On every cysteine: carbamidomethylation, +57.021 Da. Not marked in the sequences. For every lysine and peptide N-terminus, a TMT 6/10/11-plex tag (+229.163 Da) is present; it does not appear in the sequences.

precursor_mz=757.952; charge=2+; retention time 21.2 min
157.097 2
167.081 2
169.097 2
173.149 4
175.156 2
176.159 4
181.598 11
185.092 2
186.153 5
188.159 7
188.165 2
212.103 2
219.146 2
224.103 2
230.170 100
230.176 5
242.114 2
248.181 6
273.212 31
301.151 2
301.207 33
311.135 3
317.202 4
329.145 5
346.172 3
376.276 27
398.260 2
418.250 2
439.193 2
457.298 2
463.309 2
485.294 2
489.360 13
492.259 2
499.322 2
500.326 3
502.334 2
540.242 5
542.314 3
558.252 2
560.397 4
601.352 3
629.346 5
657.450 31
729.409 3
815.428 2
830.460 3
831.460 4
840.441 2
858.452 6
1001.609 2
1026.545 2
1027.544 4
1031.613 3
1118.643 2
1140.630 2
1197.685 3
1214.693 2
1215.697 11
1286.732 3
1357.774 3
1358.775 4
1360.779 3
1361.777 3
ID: APSGSQTPALK, 99%
Intensity explained: 69%
Bond coverage: 9 of 10
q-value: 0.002
Peak identities: y1 = 376.276 | y2 = 489.360 | y3 = 560.397 | y4 = 657.450 | y10 = 1214.693 | b1 = 301.207 | b2 = 398.260 | b3 = 485.294 | b4 = 542.314 | b5 = 629.346 | b7 = 858.452 | b9 = 1026.545 | b7-H2O = 840.441 | a1 = 273.212 | a3 = 457.298 | a5 = 601.352 | a7 = 830.460 | internal-PS-CO = 157.097 | internal-PS-H2O = 167.081 | internal-PA = 169.097 | internal-PS = 185.092 | internal-PSG-H2O = 224.103 | internal-PSG = 242.114 | internal-PSGS = 329.145 | internal-PSGSQT = 558.252 | whole tag = 230.170

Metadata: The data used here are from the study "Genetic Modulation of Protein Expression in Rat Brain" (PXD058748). The sample is from Rattus norvegicus. Sample conditions: material: whole brain. The digest was prepared with trypsin. These are HCD spectra acquired on Orbitrap Fusion.